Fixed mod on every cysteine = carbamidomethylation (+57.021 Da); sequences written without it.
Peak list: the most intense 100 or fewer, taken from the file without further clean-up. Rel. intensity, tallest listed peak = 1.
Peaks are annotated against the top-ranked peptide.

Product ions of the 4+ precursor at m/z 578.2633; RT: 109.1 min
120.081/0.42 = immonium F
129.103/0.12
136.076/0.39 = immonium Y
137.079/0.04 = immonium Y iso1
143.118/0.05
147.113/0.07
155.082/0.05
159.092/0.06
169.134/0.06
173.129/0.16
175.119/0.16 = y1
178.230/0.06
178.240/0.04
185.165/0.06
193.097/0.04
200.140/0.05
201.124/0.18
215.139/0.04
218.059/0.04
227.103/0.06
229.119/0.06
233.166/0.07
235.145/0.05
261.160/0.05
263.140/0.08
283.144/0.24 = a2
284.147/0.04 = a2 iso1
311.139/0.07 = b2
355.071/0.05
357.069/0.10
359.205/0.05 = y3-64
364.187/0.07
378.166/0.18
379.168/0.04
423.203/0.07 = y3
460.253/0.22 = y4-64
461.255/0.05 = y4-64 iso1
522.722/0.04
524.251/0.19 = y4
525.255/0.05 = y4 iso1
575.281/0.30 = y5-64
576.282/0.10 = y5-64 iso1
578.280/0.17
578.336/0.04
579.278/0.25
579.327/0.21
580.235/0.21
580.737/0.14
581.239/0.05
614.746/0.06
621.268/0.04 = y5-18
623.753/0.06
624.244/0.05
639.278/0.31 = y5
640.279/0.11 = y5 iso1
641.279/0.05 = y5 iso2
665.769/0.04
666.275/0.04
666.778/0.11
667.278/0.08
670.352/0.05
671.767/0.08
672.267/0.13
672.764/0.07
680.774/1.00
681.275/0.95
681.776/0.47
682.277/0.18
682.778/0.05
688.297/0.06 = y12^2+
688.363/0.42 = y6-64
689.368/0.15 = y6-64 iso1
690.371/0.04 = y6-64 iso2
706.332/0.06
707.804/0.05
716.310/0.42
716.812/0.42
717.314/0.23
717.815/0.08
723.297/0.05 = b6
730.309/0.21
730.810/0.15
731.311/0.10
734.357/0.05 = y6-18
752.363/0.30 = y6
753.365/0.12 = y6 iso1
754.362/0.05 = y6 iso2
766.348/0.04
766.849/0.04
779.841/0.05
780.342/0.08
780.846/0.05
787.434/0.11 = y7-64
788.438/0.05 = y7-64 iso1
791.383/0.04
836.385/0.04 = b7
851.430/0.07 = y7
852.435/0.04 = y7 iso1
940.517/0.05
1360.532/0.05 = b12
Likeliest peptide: FYEGPELVADSNVVLDTTM(ox)R plus a calcium ion in place of two protons (+37.947 Da), site not determined [0.90]
Source protein: Cartilage oligomeric matrix protein (COMP, P49747)
Position in protein: 699-718
Taxon: Homo sapiens
Observed mass: 2309.024 Da

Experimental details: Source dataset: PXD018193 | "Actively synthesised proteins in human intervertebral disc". Source organism: Homo sapiens. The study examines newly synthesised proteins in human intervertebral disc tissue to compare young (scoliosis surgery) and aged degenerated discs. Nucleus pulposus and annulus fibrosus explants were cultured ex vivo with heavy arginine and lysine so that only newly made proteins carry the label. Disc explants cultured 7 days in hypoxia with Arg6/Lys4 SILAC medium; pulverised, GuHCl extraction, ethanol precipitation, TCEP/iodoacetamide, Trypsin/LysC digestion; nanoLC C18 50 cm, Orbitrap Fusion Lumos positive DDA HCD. Sample details: material: nucleus pulposus; treatment: ex vivo explant culture with heavy arginine and lysine in hypoxia (1% oxygen); time: 7 days; medium: arginine- and lysine-free alpha-MEM with 10% dialysed FBS, Arg6 and Lys4. Enzymatic digestion was performed using trypsin. Fragment spectra were generated by HCD and measured on Orbitrap Fusion Lumos.